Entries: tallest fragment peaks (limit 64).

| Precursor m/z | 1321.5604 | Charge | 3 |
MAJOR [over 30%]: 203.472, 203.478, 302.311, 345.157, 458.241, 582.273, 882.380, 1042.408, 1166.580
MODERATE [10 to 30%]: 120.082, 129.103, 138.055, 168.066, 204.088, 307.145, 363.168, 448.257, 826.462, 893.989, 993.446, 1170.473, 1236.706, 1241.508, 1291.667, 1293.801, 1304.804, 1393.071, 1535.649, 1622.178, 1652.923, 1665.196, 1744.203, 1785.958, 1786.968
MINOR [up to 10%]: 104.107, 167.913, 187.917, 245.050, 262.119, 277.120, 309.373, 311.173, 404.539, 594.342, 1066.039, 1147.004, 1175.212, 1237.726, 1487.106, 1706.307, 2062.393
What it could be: {"FGGTIC(cam)SGNVWDQASC(cam)HSPTAC(cam)LSQAQC(cam)GQDFQC(cam)K": "90%"}
Chemical formula: C162H244N50O57S5
Share of listed intensity explained: 30%
Backbone bonds with an ion: 10 of 34
Protein: Complement component 8, alpha polypeptide (C8A, Q2KIH5)
Protein positions: 72-106
Organism: Bos taurus
Observed mass: 3961.659 Da
Order not fixed by the main ion series: F1-G3, C6-V10, W11-Q25, G29-D31, F32-Q33, C34-K35
Peak assignments: 307.15 y2 | 582.27 y4 | 882.38 y7 | 1042.41 y8 | 1170.47 y9 | 1241.51 y10 | 1744.20 y30 2+ | 262.12 b3 | 363.17 b4 | 993.45 b10 | 129.10 y1-H2O | 345.16 b4-H2O | 458.24 b5-H2O | 120.08 imm F

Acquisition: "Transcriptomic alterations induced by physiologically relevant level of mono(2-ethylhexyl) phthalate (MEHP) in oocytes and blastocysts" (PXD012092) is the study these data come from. The material is from Bos taurus. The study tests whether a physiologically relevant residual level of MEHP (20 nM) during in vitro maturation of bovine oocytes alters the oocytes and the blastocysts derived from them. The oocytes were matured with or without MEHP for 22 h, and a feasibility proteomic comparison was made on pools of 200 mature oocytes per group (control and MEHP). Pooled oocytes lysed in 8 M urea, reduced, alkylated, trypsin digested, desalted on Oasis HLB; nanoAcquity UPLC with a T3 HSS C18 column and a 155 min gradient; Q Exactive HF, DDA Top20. Sample conditions: material: in vitro matured oocytes (pool of 200). Proteins were digested with trypsin.